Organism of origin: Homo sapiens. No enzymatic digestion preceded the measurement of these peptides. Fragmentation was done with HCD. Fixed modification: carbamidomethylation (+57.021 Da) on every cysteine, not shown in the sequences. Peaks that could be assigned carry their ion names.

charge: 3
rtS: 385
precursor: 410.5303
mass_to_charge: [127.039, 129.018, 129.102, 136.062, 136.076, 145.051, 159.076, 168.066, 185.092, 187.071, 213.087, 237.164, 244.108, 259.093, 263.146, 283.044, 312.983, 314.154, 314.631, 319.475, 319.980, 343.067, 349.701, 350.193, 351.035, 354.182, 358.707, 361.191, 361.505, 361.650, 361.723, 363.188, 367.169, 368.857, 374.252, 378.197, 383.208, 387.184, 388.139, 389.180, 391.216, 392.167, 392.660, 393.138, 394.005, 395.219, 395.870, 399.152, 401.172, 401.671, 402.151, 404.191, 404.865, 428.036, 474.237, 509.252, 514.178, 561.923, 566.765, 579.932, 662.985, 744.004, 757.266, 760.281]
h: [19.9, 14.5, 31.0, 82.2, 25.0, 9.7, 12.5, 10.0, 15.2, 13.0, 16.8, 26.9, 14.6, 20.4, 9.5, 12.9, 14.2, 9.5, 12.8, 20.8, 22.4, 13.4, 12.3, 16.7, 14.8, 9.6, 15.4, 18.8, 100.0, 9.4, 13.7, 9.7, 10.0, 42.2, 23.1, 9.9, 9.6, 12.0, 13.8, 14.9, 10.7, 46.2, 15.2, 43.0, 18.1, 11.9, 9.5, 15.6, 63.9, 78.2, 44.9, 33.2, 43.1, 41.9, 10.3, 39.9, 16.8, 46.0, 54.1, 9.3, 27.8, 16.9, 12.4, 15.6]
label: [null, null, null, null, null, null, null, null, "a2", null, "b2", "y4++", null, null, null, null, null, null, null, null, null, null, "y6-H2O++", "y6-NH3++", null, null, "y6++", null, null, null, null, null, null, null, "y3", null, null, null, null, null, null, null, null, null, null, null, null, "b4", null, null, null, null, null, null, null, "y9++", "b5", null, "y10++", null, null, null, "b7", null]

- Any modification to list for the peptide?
  No modification to report.

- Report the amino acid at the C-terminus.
  That is alanine (A).

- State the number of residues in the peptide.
  The peptide has 11 residues.

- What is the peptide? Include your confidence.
  PDADDQDVKRA
Est. probability: 99%

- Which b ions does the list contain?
  b2, b4, b5 and b7.

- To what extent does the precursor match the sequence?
  With a calculated m/z of 410.5301, the error comes to +0.5 ppm.

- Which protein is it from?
  Zinc finger protein 830 (ZNF830, Q96NB3), residues 106 to 116.

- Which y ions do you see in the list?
  y3, y4, y6, y9 and y10.